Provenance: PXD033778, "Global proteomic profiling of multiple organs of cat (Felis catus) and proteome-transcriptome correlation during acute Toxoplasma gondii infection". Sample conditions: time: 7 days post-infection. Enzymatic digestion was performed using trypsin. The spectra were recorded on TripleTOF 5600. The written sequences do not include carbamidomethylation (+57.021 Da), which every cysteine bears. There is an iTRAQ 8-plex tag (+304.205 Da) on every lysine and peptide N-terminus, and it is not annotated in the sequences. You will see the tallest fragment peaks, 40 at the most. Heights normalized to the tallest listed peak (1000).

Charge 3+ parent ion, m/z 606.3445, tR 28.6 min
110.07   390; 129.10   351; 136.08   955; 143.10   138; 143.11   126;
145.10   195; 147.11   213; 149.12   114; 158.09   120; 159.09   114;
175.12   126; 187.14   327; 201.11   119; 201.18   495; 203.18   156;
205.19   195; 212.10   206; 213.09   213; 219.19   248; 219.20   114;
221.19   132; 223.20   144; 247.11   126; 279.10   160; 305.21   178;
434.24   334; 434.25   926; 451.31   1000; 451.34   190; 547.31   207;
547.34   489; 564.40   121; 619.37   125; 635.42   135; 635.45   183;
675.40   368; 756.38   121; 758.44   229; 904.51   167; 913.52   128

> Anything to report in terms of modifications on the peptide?
No.

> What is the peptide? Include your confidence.
ELQTQYDALK
Confidence: confident

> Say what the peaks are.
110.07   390 [none]; 129.10   351 [none]; 136.08   955 [immonium Y]; 143.10   138 [none]; 143.11   126 [none];
145.10   195 [none]; 147.11   213 [none]; 149.12   114 [none]; 158.09   120 [none]; 159.09   114 [none];
175.12   126 [none]; 187.14   327 [none]; 201.11   119 [none]; 201.18   495 [none]; 203.18   156 [none];
205.19   195 [none]; 212.10   206 [none]; 213.09   213 [none]; 219.19   248 [none]; 219.20   114 [none];
221.19   132 [none]; 223.20   144 [none]; 247.11   126 [none]; 279.10   160 [int. YD]; 305.21   178 [none];
434.24   334 [none]; 434.25   926 [b1]; 451.31   1000 [y1]; 451.34   190 [none]; 547.31   207 [none];
547.34   489 [b2]; 564.40   121 [y2]; 619.37   125 [none]; 635.42   135 [none]; 635.45   183 [y3];
675.40   368 [b3]; 756.38   121 [none]; 758.44   229 [b4-H2O]; 904.51   167 [b5]; 913.52   128 [y5]